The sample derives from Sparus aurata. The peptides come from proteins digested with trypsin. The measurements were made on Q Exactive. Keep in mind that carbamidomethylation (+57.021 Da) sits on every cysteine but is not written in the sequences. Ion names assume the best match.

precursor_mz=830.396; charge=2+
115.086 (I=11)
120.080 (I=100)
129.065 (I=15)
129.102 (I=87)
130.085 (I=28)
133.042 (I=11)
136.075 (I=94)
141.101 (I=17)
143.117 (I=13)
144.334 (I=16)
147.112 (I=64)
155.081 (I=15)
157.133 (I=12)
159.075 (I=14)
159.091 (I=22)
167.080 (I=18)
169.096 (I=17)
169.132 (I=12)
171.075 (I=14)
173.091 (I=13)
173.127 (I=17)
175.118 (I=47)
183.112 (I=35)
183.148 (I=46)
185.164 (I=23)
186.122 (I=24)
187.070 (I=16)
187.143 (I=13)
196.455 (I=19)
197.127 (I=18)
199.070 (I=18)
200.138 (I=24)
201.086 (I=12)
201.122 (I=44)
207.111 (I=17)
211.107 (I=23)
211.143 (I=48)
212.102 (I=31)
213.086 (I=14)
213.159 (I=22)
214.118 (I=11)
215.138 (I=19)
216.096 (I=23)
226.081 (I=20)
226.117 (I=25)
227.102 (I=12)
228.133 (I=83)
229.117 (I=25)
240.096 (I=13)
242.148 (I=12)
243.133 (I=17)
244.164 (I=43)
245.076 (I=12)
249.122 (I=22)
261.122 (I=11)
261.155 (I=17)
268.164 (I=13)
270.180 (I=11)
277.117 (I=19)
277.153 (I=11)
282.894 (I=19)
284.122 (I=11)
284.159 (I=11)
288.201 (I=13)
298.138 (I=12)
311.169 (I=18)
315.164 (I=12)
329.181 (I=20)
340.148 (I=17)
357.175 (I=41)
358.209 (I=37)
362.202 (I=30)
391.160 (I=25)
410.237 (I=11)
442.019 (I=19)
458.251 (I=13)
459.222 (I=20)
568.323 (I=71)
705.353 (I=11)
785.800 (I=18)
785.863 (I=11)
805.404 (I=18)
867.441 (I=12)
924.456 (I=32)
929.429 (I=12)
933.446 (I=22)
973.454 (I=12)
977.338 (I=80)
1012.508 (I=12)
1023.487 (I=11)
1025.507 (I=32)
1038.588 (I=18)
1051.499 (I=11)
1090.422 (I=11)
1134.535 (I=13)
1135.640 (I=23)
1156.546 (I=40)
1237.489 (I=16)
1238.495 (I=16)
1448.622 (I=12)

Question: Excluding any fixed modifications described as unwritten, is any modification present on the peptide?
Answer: No, none to report.

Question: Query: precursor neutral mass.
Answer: Neutral mass: 1658.777 Da; formula: (m/z − 1.00728) × 2.

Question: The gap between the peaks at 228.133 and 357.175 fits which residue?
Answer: The match is glutamate (E): gap 129.042, residue mass 129.043.

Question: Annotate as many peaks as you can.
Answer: 147.112 is y1; 261.155 is y2; 362.202 is y3; 867.441 is y7; 924.456 is y8; 1025.507 is y9; 1156.546 is y10; 228.133 is b2; 357.175 is b3; 129.102 is y1-H2O; 130.085 is y1-NH3; 211.107 is b2-NH3; 340.148 is b3-NH3; 200.138 is a2; 329.181 is a3; 391.160 is internal-NEF; 120.080 is imm F

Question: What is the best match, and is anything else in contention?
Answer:
1. LNEFMTGFNMITNK, probability 99%

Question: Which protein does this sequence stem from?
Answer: Structural maintenance of chromosomes protein (SMC4, A0A671UXY6), residues 1154 to 1167.

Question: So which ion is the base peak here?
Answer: m/z 120.080 is imm F: the immonium ion of phenylalanine.